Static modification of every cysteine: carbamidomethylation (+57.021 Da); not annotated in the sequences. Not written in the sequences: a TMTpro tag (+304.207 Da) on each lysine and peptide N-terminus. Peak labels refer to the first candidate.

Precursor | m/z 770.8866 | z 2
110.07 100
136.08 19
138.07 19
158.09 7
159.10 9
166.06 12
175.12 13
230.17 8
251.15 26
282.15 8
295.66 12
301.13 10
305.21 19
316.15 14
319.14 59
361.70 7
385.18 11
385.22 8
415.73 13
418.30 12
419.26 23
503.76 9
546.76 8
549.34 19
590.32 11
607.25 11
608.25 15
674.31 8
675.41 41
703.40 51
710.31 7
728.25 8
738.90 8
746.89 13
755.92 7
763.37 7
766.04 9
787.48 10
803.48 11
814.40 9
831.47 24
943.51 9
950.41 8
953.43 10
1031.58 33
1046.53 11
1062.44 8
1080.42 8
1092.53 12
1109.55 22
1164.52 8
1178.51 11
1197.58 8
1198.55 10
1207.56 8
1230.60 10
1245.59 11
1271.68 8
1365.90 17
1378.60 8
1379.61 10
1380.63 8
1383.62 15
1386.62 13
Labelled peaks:
319.14: y(2)
710.31: y(5)
419.26: b(1)
590.32: b(3)
703.40: b(4)
831.47: b(5)
1109.55: b(7)
301.13: y(2)-H2O
1092.53: b(7)-NH3
675.41: a(4)
110.07: immonium H
136.08: immonium Y
305.21: tag ion
First choice: NGNLQYDLHY [99%]
Molecular formula: C63[13C]7H102N16[15N]2O21
Calculated mass: 1539.7642 Da
Error: -3.6 ppm
Explained intensity: 41%
Bond coverage: 6 of 9
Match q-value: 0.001
Measured neutral mass: 1539.759 Da
Specificity: one end was not made by the enzyme
Order not shown by the fragments: G2-N3, Y6-D7, H9-Y10

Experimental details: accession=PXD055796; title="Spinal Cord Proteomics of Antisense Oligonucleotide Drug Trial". Sample source (organism): Homo sapiens. The proteins were cleaved with trypsin. Instrument: Orbitrap Astral (fragmentation by HCD).